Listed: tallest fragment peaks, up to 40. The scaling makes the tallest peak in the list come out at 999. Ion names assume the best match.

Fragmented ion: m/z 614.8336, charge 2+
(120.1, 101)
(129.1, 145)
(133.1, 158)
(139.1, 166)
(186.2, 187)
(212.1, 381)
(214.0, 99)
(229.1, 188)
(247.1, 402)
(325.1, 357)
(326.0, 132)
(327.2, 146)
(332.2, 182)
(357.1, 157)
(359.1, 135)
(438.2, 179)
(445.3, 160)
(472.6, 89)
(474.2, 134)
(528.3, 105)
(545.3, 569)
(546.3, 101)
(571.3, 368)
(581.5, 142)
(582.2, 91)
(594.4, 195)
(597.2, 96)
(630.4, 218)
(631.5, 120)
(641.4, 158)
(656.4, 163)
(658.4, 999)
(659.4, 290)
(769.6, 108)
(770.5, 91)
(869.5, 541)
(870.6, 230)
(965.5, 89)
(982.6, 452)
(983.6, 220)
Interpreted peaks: {"y2 +ID": 247.1, "y5 +PNI": 571.3, "b2 +NV": 214.0, "b3 +L": 327.2, "b5 +M[Oxidation]A": 545.3, "b6 +I": 658.4, "b8 +PN": 869.5, "b9 +I": 982.6, "y2-H2O": 229.1, "b5-NH3": 528.3, "b6-NH3": 641.4, "b9-NH3": 965.5, "a2": 186.2, "a6": 630.4, "y4 or b4": 474.2, "b5+i": 546.3, "b6+i": 659.4, "b8+i": 870.6, "b9+i": 983.6}
Plausible peptides:
1. NVLM[Oxidation]AIPNIID: very strong
Calculated monoisotopic mass: 1227.6533 Da
Explained intensity: 62%
Bonds covered: 6 of 10
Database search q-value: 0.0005
Observed mass: 1227.653 Da

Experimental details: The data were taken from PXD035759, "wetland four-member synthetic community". Sample conditions: organism: Ruminiclostridium cellulolyticum + Desulfovibrio vulgaris + Methanospirillum hungatei + Methanosaeta concilii; strain: H10 + Hildenborough + JF-1 + GP6; material: cells (quad-culture cell pellet); medium: modified VM medium with 10 g/L cellulose. Protein cleavage by trypsin. Instrument used: LTQ Orbitrap Elite. Fragmentation used: HCD. MS2 resolution: low (0.5 m/z tolerance).